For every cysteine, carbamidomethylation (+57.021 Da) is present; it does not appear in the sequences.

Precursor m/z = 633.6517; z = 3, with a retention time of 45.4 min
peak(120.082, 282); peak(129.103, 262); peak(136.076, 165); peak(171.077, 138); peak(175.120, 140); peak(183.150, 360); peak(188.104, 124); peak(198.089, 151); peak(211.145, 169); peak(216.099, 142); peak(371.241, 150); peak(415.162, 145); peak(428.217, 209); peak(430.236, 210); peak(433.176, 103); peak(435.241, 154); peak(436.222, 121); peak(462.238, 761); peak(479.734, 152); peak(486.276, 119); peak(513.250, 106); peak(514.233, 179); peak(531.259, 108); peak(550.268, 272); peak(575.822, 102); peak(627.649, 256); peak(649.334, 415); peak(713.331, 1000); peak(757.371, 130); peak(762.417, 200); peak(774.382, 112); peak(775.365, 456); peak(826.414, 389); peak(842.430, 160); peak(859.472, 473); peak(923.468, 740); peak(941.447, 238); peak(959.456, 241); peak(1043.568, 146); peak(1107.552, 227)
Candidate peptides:
* QSFSVKDPSPLYDM[+15.9949]LR (99%)
Formula: C84H131N21O27S | Calculated mass: 1897.9244 Da | Intensity explained: 84% | Bonds covered: 8 of 15 | Organism: Homo sapiens | Precursor neutral mass: 1897.933 Da
Peak identities:
peak(120.082, 282) = imm F; peak(129.103, 262) = ?; peak(136.076, 165) = imm Y; peak(171.077, 138) = ?; peak(175.120, 140) = y1; peak(183.150, 360) = internal PL-CO; peak(188.104, 124) = a2; peak(198.089, 151) = b2-H2O; peak(211.145, 169) = internal PL; peak(216.099, 142) = b2; peak(371.241, 150) = y3-CH4SO; peak(415.162, 145) = ?; peak(428.217, 209) = internal KDPS; peak(430.236, 210) = y7-CH4SO++; peak(433.176, 103) = b4-NH3; peak(435.241, 154) = y3; peak(436.222, 121) = b8-H2O++; peak(462.238, 761) = y7++; peak(479.734, 152) = b9-H2O++; peak(486.276, 119) = ?; peak(513.250, 106) = ?; peak(514.233, 179) = ?; peak(531.259, 108) = b5-H2O; peak(550.268, 272) = y4; peak(575.822, 102) = ?; peak(627.649, 256) = p-H2O+++; peak(649.334, 415) = y5-CH4SO; peak(713.331, 1000) = y5; peak(757.371, 130) = ?; peak(762.417, 200) = y6-CH4SO; peak(774.382, 112) = b7-H2O; peak(775.365, 456) = b7-NH3; peak(826.414, 389) = y6; peak(842.430, 160) = y14++; peak(859.472, 473) = y7-CH4SO; peak(923.468, 740) = y7; peak(941.447, 238) = ?; peak(959.456, 241) = b9-NH3; peak(1043.568, 146) = ?; peak(1107.552, 227) = y9

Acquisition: Species sampled: Homo sapiens. The proteins underwent trypsin digestion. The data were collected using HCD fragmentation.